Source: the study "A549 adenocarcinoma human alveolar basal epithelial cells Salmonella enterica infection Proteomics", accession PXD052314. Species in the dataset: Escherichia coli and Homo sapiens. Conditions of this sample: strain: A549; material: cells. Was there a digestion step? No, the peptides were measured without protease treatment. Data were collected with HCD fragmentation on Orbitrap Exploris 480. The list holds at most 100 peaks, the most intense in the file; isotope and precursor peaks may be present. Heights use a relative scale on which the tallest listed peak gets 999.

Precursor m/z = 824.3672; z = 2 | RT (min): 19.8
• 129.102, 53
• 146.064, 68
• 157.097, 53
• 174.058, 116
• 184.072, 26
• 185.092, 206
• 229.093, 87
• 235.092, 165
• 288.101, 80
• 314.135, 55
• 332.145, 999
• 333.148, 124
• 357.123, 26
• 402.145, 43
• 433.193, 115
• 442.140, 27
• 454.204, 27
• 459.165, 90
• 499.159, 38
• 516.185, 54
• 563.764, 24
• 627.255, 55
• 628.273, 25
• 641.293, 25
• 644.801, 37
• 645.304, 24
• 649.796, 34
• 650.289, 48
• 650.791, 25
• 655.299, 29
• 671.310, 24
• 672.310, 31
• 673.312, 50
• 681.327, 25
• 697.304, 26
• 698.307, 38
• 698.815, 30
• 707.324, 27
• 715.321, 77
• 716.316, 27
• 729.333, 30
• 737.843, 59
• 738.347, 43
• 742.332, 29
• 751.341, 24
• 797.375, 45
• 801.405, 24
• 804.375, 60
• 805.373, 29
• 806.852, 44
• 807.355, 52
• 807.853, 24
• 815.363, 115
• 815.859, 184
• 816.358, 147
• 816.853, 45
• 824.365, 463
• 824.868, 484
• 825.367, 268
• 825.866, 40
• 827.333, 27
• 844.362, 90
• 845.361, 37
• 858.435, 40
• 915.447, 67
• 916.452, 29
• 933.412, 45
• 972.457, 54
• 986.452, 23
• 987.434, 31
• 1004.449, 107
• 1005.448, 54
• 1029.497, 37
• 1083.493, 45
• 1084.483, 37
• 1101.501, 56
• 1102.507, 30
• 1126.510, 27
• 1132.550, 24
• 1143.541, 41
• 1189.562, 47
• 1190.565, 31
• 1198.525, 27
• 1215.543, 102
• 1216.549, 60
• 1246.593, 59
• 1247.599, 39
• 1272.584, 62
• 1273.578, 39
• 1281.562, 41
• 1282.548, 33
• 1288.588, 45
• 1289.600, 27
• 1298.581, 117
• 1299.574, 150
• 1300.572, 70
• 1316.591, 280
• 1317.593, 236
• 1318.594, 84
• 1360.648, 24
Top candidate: (+42.01)-MNNGGKAEKENTPSE (firm)
Modified residues: acetylation on the N-terminus
Molecular formula: C65H106N20O28S
Calculated monoisotopic mass: 1646.7206 Da
Explained intensity: 85%
Protein match: RNA-binding protein with multiple splicing (RBPMS, Q93062)
Species: Homo sapiens
Measured neutral mass: 1646.720 Da
Residues whose order the peaks leave open: S14-E15
Ion assignments: 146.064 is a_1, 157.097 is int PS-CO, 174.058 is b_1, 185.092 is int PS, 229.093 is int NN, 235.092 is y_2, 288.101 is b_2, 314.135 is y_3-H2O, 332.145 is y_3, 333.148 is y_3 M+1, 402.145 is b_3, 433.193 is y_4, 442.140 is b_4-NH3, 459.165 is b_4, 499.159 is b_5-NH3, 516.185 is b_5, 627.255 is b_6-NH3, 649.796 is b_12-H2O++, 650.289 is b_12-NH3++, 650.791 is b_12-NH3++ M+1, 672.310 is y_13-NH3++, 697.304 is b_7-H2O, 707.324 is b_13++, 715.321 is b_7, 729.333 is y_14-NH3++, 737.843 is y_14++, 738.347 is y_14++ M+1, 742.332 is b_14-NH3++, 804.375 is y_7, 805.373 is y_7 M+1, 815.363 is precursor-H2O++, 815.859 is precursor-NH3++, 816.358 is precursor-NH3++ M+1, 816.853 is precursor-NH3++ M+2, 824.365 is precursor++, 824.868 is precursor++ M+1, 825.367 is precursor++ M+2, 825.866 is precursor++ M+3, 827.333 is b_8-NH3, 844.362 is b_8, 845.361 is b_8 M+1, 933.412 is y_8, 972.457 is b_9, 986.452 is y_9-H2O, 987.434 is y_9-NH3, 1004.449 is y_9, 1005.448 is y_9 M+1, 1083.493 is b_10-H2O, 1084.483 is b_10-NH3, 1101.501 is b_10, 1102.507 is b_10 M+1, 1132.550 is y_10, 1189.562 is y_11, 1190.565 is y_11 M+1, 1198.525 is b_11-NH3, 1215.543 is b_11, 1216.549 is b_11 M+1, 1246.593 is y_12, 1247.599 is y_12 M+1, 1288.588 is a_12, 1289.600 is a_12 M+1, 1298.581 is b_12-H2O, 1299.574 is b_12-NH3, 1300.572 is b_12-NH3 M+1, 1316.591 is b_12, 1317.593 is b_12 M+1, 1318.594 is b_12 M+2